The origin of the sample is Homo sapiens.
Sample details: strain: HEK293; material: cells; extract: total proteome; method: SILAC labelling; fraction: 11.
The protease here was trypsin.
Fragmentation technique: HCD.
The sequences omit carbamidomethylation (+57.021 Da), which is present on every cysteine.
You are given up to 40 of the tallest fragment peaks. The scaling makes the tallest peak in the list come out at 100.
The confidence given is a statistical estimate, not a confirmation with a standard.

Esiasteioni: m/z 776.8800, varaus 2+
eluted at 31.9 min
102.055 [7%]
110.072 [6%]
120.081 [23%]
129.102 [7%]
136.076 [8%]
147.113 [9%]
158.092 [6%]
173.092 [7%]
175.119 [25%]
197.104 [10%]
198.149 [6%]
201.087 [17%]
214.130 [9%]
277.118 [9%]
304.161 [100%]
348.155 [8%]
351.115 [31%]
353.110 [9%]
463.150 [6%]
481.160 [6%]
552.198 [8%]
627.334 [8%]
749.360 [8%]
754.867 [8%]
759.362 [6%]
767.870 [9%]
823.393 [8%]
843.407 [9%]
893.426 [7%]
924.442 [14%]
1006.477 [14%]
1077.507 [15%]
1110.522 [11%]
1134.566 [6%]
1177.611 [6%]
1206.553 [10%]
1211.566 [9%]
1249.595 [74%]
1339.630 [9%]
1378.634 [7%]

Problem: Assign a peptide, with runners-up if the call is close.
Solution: GRQTWTYLQDER
Reliability: near certain, 99%

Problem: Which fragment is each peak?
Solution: 175.119 y1, 304.161 y2, 823.393 y6, 924.442 y7, 1110.522 y8, 1211.566 y9, 1339.630 y10, 214.130 b2, 893.426 b7, 1134.566 b9, 1249.595 b10, 1378.634 b11, 158.092 y1-NH3, 197.104 b2-NH3, 767.870 precursor-H2O++, 102.055 immonium E, 136.076 immonium Y

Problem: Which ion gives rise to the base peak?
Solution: m/z 304.161 is assigned as y2, that is, the last 2 residues (ER), charge 1+.